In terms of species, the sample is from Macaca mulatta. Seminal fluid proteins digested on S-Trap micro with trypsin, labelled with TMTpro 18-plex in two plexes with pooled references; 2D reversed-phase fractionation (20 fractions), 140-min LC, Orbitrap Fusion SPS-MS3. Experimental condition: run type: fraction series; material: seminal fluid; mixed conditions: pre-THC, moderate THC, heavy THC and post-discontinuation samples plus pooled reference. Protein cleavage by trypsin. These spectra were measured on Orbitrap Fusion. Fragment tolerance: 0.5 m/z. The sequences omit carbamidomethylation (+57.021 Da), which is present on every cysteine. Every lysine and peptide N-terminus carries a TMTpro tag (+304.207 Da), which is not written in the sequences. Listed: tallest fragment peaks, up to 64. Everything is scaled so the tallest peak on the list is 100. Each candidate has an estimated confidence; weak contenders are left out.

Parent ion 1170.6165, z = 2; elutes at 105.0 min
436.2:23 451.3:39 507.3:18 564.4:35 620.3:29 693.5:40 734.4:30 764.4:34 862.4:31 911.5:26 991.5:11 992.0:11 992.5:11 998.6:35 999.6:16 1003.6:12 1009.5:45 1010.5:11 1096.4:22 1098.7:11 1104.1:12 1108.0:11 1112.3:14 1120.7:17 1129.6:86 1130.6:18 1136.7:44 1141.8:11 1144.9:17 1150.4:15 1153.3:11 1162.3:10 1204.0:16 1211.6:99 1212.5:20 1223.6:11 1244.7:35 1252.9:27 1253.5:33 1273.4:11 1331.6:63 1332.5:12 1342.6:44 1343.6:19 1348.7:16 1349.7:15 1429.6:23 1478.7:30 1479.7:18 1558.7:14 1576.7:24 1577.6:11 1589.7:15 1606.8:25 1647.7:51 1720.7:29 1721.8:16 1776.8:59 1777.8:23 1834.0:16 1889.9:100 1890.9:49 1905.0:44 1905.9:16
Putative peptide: MALNQFSDMSFAEIK
Match confidence: 99%
Modifications: only the fixed ones; Molecular formula: C92[13C]14H168N20[15N]4O30S2; Theoretical neutral mass: 2339.2151 Da; Precursor error: +1.4 ppm; Order not fixed by the main ion series: none
Peak assignments: 436.2 = b1, 451.3 = y1, 507.3 = b2, 564.4 = y2, 620.3 = b3, 693.5 = y3, 734.4 = b4, 764.4 = y4, 862.4 = b5, 911.5 = y5, 991.5 = b6-H2O, 998.6 = y6, 999.6 = y6 13C, 1009.5 = b6, 1010.5 = b6 13C, 1096.4 = b7, 1129.6 = y7, 1130.6 = y7 13C, 1211.6 = b8, 1212.5 = b8 13C, 1244.7 = y8, 1331.6 = y9, 1332.5 = y9 13C, 1342.6 = b9, 1343.6 = b9 13C, 1429.6 = b10, 1478.7 = y10, 1479.7 = y10 13C, 1558.7 = b11-H2O, 1576.7 = b11, 1577.6 = b11 13C, 1589.7 = y11-NH3, 1606.8 = y11, 1647.7 = b12, 1720.7 = y12, 1721.8 = y12 13C, 1776.8 = b13, 1777.8 = b13 13C, 1834.0 = y13, 1889.9 = b14, 1890.9 = b14 13C, 1905.0 = y14, 1905.9 = y14 13C